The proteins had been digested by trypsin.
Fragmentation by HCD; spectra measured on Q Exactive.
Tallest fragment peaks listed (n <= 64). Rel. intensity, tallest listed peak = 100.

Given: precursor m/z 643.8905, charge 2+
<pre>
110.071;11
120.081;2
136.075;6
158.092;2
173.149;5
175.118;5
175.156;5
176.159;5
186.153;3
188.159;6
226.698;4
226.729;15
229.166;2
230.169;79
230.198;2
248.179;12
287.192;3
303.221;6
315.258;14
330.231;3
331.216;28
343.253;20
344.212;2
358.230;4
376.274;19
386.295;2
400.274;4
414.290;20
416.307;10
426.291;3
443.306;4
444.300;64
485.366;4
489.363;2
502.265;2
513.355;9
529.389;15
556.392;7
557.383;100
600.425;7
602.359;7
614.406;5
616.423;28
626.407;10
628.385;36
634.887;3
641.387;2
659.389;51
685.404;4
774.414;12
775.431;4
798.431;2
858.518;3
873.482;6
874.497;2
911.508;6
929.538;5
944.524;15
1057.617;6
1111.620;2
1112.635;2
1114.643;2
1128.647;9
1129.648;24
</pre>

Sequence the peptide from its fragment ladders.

Neutral mass 1285.766 Da (precursor m/z 643.8905, 2+).

y ions in order from the C-terminus, measured from water plus a proton (19.018):
y1 376.274: +357.256 = K(+229.16)
y? 659.389: +283.115 = maybe P + W; order not shown
y? 774.414: +115.025 = D
y? 873.482: +99.068 = V
y? 944.524: +71.042 = A
What is left from the last y ion to MH+: 342.25 = L/I with the terminal +229.16

Stepping through the b ions from the N-terminus, beginning from a proton (1.007):
b1 343.253: +342.246 = L/I with the terminal +229.16
b2 414.290: +71.037 = A
b3 513.355: +99.065 = V
b4 628.385: +115.030 = D
b5 685.404: +57.019 = G
b7 911.508: +226.104 = maybe E + P; order not shown
Gap between the last b ion and the whole peptide (MH+, less water): 357.26 = K(+229.16)

The steps fix [+229.1629]-LAVDG<gap 226.104>K[+229.1629], where a mass stands for residues that they leave open. Mass does not tell L from I, so L stands for either.

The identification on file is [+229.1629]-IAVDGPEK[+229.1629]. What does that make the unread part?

Gap 226.104 -> PE (226.095)
Its calculated mass is 1285.765 Da, and the precursor gives 1285.766.

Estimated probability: 0.90
Assigned peaks: y1 at 376.274; y4 at 659.389; y5 at 774.414; y6 at 873.482; y7 at 944.524; b1 at 343.253; b2 at 414.290; b3 at 513.355; b4 at 628.385; b5 at 685.404; b7 at 911.508; y4-H2O at 641.387; a1 at 315.258; a2 at 386.295; a3 at 485.366; precursor-H2O²⁺ at 634.887; tag ion at 230.169; y6 iso1 at 874.497